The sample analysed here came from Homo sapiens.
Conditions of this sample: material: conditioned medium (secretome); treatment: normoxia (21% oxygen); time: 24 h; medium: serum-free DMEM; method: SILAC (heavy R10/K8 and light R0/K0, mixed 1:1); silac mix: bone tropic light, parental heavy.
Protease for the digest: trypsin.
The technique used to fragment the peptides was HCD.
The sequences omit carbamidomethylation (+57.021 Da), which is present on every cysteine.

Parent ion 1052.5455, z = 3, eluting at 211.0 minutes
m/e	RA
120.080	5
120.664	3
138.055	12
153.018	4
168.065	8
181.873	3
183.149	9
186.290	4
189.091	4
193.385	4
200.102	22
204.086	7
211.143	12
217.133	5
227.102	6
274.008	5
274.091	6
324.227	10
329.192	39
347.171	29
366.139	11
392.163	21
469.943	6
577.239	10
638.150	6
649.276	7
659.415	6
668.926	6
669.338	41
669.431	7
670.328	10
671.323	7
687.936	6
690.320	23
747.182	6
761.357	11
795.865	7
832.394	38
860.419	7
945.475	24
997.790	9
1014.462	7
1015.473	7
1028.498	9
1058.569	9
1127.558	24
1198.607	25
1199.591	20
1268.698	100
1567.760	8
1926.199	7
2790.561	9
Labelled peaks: 120.08: imm F, 183.15: a(2), 211.14: b(2), 227.10: PE internal, 324.23: IPL internal, 329.19: y(3), 392.16: PFM[Oxidation] internal, 577.24: PFM[Oxidation]AN internal, 669.34: y(6), 832.39: y(7), 945.48: y(8), 1028.50: b(9), 1058.57: y(9), 1127.56: b(10), 1198.61: b(11), 1268.70: y(11)
Peptide matches:
  IPELDMTEVVAPFM[Oxidation]ANIPLLLYPQDGPR (prob. 90%)
Modifications: oxidation on M14 | Calculated mass: 3154.6083 Da | Error: +2.0 ppm | Cleavages seen: 10 of 27 | Protein: Prosaposin (PSAP, P07602) | Taxon: Homo sapiens | Precursor neutral mass: 3154.615 Da